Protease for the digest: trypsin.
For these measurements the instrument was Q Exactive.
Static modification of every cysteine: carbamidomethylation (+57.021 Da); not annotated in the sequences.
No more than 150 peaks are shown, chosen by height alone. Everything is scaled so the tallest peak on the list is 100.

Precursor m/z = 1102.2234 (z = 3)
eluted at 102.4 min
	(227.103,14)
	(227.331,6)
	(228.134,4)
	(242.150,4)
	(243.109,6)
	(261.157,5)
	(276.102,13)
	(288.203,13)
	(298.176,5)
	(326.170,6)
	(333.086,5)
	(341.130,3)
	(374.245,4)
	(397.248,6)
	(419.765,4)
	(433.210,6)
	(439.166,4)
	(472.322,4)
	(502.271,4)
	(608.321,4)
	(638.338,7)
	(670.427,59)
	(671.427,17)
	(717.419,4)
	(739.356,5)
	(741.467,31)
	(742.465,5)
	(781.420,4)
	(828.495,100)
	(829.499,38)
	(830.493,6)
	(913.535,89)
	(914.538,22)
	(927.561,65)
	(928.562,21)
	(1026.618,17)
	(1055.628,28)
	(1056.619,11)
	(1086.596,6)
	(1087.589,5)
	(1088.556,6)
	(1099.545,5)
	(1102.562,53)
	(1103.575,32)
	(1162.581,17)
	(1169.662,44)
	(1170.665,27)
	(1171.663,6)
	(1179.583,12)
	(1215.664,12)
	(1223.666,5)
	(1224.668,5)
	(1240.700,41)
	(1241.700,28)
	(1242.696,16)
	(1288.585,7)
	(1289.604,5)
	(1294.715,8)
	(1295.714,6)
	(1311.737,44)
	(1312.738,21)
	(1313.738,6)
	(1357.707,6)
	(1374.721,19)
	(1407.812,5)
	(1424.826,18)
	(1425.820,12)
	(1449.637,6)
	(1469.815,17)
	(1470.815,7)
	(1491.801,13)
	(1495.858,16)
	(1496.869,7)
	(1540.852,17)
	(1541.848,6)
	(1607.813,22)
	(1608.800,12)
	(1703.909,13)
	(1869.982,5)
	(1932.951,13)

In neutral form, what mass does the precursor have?
It is 3303.648 Da, since (m/z − 1.00728) × 3 gives that value.

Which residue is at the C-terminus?
Arginine, written R.

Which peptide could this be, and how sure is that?
QFKGFMTYLGDCPTYALAANQVSAPTALLR
Certainty: 99%

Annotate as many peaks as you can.
y2 (288.203), y4 (472.322), y6 (670.427), y7 (741.467), y8 (828.495), y9 (927.561), y10 (1055.628), y11 (1169.662), y12 (1240.700), y13 (1311.737), y14 (1424.826), y15 (1495.858), b5 (608.321), b6 (739.356), b11 (1288.585), y12-NH3 (1223.666), y13-NH3 (1294.715), y14-NH3 (1407.812), b9-NH3 (1099.545), int. QV (228.134), int. NQ (243.109), int. GDC (333.086), int. PTYA (433.210), y6 iso1 (671.427), y7 iso1 (742.465), y8 iso1 (829.499), y9 iso1 (928.562), y11 iso1 (1170.665), y11 iso2 (1171.663), y12-NH3 iso1 (1224.668), y12 iso1 (1241.700), y12 iso2 (1242.696), y13-NH3 iso1 (1295.714), y13 iso1 (1312.738), y13 iso2 (1313.738), y14 iso1 (1425.820), y15 iso1 (1496.869)
Likely interfering peptide: LIM(+15.99)QYASENLIPVTLELGGK (2+, m/z 1103.10): y3 (261.157), b4 (502.271), y9 (913.535), y10 (1026.618), y14 (1469.815), y15 (1540.852), y16 (1703.909)